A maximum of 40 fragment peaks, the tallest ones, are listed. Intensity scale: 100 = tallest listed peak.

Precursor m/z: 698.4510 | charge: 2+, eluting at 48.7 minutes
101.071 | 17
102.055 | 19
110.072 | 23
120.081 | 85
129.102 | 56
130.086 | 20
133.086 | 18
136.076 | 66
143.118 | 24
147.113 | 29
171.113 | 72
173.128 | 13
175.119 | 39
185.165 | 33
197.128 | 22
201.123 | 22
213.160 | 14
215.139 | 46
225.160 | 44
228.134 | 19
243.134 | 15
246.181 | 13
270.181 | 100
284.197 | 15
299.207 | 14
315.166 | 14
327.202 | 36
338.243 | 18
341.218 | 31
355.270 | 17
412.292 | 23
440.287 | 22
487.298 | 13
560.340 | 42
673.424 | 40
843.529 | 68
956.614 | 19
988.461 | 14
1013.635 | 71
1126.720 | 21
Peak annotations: y1-H2O at 129.10, y1-NH3 at 130.09, a2 at 143.12, y1 at 147.11, b2 at 171.11, int SL-CO at 173.13, int VI-CO at 185.17, int SL at 201.12, int VI at 213.16, int GLG at 228.13, y2 at 246.18, b3 at 270.18, int IGL at 284.20, int IGGS at 315.17, int GVIG at 327.20, int IGLG at 341.22, a5 at 412.29, b5 at 440.29, y6 at 560.34, y7 at 673.42, y9 at 843.53, y10 at 956.61, y11 at 1013.64, y12 at 1126.72
Match: IGVIGLGIIGGSLVK
Est. probability: 0.99
Modifications: none
Formula: C65H118N16O17
Calculated mass: 1394.8861 Da
Intensity explained: 64%
Bonds covered: 9 of 14
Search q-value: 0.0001
Measured neutral mass: 1394.887 Da
Order taken from the database: I1-G2, G7-I8, G10-L13

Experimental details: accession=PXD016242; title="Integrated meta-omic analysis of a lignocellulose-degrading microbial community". Sample conditions: organism: SEM1b microbial consortium (Ruminiclostridium thermocellum, Coprothermobacter proteolyticus, Methanothermobacter thermautotrophicus and others); material: cells from culture; medium: spruce cellulose medium; time: 13 h. The digesting enzyme was trypsin. Measured on Q Exactive (HCD).